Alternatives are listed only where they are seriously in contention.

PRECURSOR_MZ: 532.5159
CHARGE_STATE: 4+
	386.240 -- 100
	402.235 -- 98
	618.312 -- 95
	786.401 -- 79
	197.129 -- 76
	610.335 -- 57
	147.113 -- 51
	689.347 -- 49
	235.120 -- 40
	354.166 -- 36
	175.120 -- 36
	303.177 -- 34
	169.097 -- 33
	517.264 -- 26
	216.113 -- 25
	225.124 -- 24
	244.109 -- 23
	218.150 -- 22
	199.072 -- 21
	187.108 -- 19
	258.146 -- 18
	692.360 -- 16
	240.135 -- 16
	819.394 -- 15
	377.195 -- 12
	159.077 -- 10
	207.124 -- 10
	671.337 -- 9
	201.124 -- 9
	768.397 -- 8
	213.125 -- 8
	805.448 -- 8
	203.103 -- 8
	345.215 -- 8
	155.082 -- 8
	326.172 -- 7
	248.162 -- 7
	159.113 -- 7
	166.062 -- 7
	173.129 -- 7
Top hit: AAPHGAIHLADASEPATDGPTK
P(correct): 0.90
Modifications: none | Molecular formula: C91H143N27O32 | Monoisotopic mass: 2126.0392 Da | Explained intensity: 49% | Cleavages seen: 10 of 21 | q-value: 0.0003 | Taxon: Sordaria macrospora
Fragment annotation: 147.113 -> y1, 155.082 -> int(GP), 159.077 -> int(AS), 169.097 -> int(AP), 207.124 -> int(PH-CO), 235.120 -> int(PH), 240.135 -> b3, 248.162 -> y2, 345.215 -> y3, 377.195 -> b4, 402.235 -> y4, 517.264 -> y5, 618.312 -> y6, 671.337 -> b14^2, 689.347 -> y7, 768.397 -> y8-H2O, 786.401 -> y8

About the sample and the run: The origin of the sample is Sordaria macrospora. Conditions of this sample: material: mycelium, biotin affinity-enriched proteins; medium: Biomalt maize medium. Proteolysis: trypsin. Mass spectrometer used: Q Exactive HF. The peak lists were processed by MaxQuant, which moves fragments of known charge to their 1+ m/z.